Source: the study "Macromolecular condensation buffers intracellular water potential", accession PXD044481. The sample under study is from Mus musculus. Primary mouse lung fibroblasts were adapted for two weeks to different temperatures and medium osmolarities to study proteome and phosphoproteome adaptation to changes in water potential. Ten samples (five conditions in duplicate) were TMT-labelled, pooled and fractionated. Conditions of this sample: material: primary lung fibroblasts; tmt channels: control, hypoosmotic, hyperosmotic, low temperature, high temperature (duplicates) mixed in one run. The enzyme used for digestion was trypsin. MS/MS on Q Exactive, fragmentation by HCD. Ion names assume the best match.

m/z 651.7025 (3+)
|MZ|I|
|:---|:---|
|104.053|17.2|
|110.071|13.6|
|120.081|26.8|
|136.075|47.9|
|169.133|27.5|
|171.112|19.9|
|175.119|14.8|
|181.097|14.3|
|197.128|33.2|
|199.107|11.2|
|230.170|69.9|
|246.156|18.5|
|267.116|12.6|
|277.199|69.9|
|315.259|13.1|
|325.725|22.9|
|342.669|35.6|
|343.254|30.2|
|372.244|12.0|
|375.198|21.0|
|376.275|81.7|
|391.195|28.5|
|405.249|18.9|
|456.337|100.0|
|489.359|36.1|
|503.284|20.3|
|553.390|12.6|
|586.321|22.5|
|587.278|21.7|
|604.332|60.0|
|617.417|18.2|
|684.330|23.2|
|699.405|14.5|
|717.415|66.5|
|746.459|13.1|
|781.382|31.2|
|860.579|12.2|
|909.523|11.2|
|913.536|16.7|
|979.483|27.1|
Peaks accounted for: imm M = 104.053, imm Y = 136.075, intact tag = 230.170, b2 = 372.244, y1 = 376.275, y2 = 489.359, b3 = 503.284, b4-H2O = 586.321, b4 = 604.332, y3 = 617.417, b5-H2O = 699.405, b5 = 717.415, y4 = 746.459, y5 = 909.523, b7 = 913.536
Call: (tmt)-AAMTIPVMYEQLK(tmt)
Confidence in the match: 99%
Mods: a TMT 6/10/11-plex tag on the N-terminus and a TMT 6/10/11-plex tag on K13
Formula: C83[13C]8H151N17[15N]2O23S2
Calculated monoisotopic mass: 1952.0881 Da
Mass error: -1.2 ppm
Matched intensity: 43%
Bonds covered: 10 of 12
Protein match: Telomerase protein component 1 (Tep1, P97499)
Protein positions: 630-642
Measured neutral mass: 1952.086 Da
Order not fixed by the main ion series: A1-A2, P6-V7
Looks chimeric with: (tmt)-ILPPPLIPTPPPDEAR (3+), giving y1 = 175.119, y2 = 246.156, y3 = 375.198, b2 = 456.337, b3 = 553.390, y5 = 587.278, y6 = 684.330, y7 = 781.382, b6 = 860.579, y9 = 979.483